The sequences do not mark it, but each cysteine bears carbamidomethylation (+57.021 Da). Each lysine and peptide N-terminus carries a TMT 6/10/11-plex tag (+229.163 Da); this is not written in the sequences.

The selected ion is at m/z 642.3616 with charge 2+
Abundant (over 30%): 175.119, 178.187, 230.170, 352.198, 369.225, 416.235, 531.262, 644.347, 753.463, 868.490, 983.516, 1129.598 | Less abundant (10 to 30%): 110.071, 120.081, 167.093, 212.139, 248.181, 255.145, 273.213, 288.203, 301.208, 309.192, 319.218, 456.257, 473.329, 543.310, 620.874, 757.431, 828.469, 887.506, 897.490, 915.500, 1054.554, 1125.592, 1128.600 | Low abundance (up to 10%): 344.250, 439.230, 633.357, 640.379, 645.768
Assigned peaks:
y(1)	175.119
y(3)	369.225
y(4)	456.257
y(6)	640.379
y(7)	753.463
y(8)	868.490
y(9)	983.516
b(1)	301.208
b(2)	416.235
b(3)	531.262
b(4)	644.347
b(5)	757.431
b(6)	828.469
b(7)	915.500
y(2)-NH3	255.145
y(3)-NH3	352.198
y(4)-NH3	439.230
b(7)-H2O	897.490
a(1)	273.213
a(7)	887.506
precursor-H2O²⁺	633.357
tag ion	230.170
Ranked matches:
1) ADDILASPPR - very strong, 99%
Mods: only the fixed ones
Elemental formula: C53[13C]4H95N14[15N]O18
Calculated monoisotopic mass: 1282.7084 Da
Error: +0.2 ppm
Share of listed intensity explained: 71%
Precursor neutral mass: 1282.709 Da
Residues whose order the peaks leave open: none

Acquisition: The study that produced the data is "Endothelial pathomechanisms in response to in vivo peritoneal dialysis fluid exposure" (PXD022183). Sample from Homo sapiens. Cleavage enzyme: trypsin. Instrument: Q Exactive (fragmentation by HCD).